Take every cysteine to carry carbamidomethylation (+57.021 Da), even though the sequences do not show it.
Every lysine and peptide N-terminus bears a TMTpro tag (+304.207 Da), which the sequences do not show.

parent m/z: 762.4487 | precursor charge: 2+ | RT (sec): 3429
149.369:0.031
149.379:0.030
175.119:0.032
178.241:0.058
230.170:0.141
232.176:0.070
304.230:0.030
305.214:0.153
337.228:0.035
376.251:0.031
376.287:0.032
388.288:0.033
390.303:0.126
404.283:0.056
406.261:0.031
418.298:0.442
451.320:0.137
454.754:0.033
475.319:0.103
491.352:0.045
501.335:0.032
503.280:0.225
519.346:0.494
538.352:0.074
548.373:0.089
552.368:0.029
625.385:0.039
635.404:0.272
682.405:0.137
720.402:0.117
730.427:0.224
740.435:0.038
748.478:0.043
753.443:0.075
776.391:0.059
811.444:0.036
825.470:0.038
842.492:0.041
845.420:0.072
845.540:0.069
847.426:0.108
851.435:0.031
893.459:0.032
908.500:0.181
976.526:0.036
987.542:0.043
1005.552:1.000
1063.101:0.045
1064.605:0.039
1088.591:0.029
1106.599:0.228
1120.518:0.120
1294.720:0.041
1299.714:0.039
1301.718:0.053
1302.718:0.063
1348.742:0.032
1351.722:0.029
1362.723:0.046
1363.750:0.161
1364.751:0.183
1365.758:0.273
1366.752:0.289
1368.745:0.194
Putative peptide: LTPPEGSSK
Confidence: 99%
Modifications: only the fixed ones
Chemical formula: C55[13C]14H116N12[15N]4O21
Monoisotopic mass: 1522.8852 Da
Error: -1.5 ppm
Bonds covered: 8 of 8
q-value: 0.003
Termini: one end was not made by the enzyme
Order taken from the database: none
Peak annotations:
| m/z | ion |
|---|---|
| 305.214 | cleaved tag |
| 390.303 | a1 |
| 418.298 | b1 |
| 451.320 | y1 |
| 454.754 | y6++ |
| 491.352 | a2 |
| 501.335 | b2-H2O |
| 503.280 | y7++ |
| 519.346 | b2 |
| 538.352 | y2 |
| 625.385 | y3 |
| 682.405 | y4 |
| 753.443 | prec-H2O++ |
| 811.444 | y5 |
| 842.492 | b5 |
| 908.500 | y6 |
| 987.542 | y7-H2O |
| 1005.552 | y7 |
| 1088.591 | y8-H2O |
| 1106.599 | y8 |

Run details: The material is from Homo sapiens. Cleavage enzyme: trypsin. Setup: Orbitrap Fusion Lumos, HCD.